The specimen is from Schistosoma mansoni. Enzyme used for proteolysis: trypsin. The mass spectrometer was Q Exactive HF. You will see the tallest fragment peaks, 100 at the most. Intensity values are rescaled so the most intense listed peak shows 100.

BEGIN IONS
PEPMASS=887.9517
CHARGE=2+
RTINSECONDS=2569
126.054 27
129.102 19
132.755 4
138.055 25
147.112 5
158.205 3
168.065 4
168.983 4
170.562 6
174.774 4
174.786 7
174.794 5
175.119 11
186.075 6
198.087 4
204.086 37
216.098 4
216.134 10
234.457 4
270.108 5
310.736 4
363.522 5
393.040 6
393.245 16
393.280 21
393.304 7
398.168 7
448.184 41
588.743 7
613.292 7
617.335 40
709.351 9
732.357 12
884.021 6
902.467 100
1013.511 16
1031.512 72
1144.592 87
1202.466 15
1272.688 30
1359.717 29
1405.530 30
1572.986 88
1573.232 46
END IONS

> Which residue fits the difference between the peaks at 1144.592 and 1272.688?
Between the peaks lies a gap of 128.096, matching lysine (K), for which the residue mass is 128.095.

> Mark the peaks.
y1 175.119 | b2-H2O 198.087 | b2 216.098 | int(SK) 216.134 | b3-NH3 270.108 | b4-H2O 398.168 | b6-H2O 613.292 | y5 617.335 | y6 732.357 | y8 902.467 | y9 1031.512 | y10 1144.592 | y11 1272.688 | y12 1359.717

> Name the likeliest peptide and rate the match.
QSAESKLEGLDSQLNR
Probability: 99%